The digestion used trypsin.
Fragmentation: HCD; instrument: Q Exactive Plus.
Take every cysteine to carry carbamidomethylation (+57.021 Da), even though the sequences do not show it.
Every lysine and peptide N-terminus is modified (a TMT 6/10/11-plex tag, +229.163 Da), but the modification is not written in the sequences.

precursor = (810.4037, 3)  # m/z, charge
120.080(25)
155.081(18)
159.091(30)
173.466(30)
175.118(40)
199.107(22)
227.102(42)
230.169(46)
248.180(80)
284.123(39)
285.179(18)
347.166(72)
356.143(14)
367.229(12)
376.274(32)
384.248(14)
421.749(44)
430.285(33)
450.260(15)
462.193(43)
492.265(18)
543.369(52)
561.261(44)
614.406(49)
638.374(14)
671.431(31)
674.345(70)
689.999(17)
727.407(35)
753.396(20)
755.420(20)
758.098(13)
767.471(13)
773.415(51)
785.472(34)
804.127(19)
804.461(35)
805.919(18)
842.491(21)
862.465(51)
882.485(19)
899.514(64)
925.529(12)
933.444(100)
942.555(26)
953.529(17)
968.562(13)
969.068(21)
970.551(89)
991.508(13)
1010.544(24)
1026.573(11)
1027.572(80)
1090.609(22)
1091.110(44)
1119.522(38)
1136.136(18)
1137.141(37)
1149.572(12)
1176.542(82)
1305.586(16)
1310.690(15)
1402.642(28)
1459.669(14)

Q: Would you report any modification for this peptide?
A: Modifications to report: none.

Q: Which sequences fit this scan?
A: TVLAGNGGAGPEGWCVLVDGDR
How sure: confident, 99%

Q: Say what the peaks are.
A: 155.081 -> int GP; 159.091 -> imm W; 175.118 -> y1; 199.107 -> int PE-CO; 227.102 -> int PE; 230.169 -> tag ion; 284.123 -> int GPE; 347.166 -> y3; 430.285 -> b2; 462.193 -> y4; 543.369 -> b3; 561.261 -> y5; 614.406 -> b4; 671.431 -> b5; 674.345 -> y6; 773.415 -> y7; 785.472 -> b6; 842.491 -> b7; 882.485 -> b8-NH3; 899.514 -> b8; 933.444 -> y8; 942.555 -> a9; 953.529 -> b9-NH3; 970.551 -> b9; 1010.544 -> b10-NH3; 1027.572 -> b10; 1119.522 -> y9; 1176.542 -> y10; 1305.586 -> y11; 1310.690 -> b13; 1402.642 -> y12; 1459.669 -> y13